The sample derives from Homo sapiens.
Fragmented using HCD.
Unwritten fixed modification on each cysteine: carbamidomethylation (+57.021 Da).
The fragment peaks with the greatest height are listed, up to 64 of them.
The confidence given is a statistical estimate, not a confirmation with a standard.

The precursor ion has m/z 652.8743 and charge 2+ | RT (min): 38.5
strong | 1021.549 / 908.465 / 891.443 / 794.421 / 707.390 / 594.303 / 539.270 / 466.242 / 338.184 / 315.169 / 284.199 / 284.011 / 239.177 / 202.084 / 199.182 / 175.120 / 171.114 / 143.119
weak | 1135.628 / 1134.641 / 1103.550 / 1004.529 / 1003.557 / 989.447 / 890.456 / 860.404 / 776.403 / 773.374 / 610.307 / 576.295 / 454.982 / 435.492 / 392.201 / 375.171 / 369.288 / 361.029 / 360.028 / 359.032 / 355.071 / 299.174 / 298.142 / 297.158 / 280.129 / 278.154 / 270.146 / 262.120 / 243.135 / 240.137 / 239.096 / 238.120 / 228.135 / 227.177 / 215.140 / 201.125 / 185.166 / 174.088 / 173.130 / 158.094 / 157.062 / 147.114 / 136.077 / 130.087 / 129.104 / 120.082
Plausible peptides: {"AVLLNSLQQYR": "99%"}
Molecular formula: C58H97N17O17 | Calculated mass: 1303.7248 Da | Error: +7.1 ppm | Explained intensity: 72% | Backbone bonds with an ion: 9 of 10 | Taxon: Homo sapiens | Precursor neutral mass: 1303.734 Da | Residues whose order the peaks leave open: A1-V2
Marked peaks: immonium Y = 136.08, a2 = 143.12, y1-NH3 = 158.09, b2 = 171.11, int(SL-CO) = 173.13, int(NS-CO) = 174.09, y1 = 175.12, int(LL-CO) = 199.18, int(SL) = 201.13, int(NS) = 202.08, int(LL) = 227.18, int(LN) = 228.14, b3 = 284.20, int(LNS-H2O) = 297.16, int(LNS) = 315.17, y2 = 338.18, y3 = 466.24, y4-H2O = 576.30, y4 = 594.30, y5 = 707.39, y6-H2O = 776.40, y6 = 794.42, y7-H2O = 890.46, y7-NH3 = 891.44, y7 = 908.47, y8-NH3 = 1004.53, y8 = 1021.55, y9 = 1134.64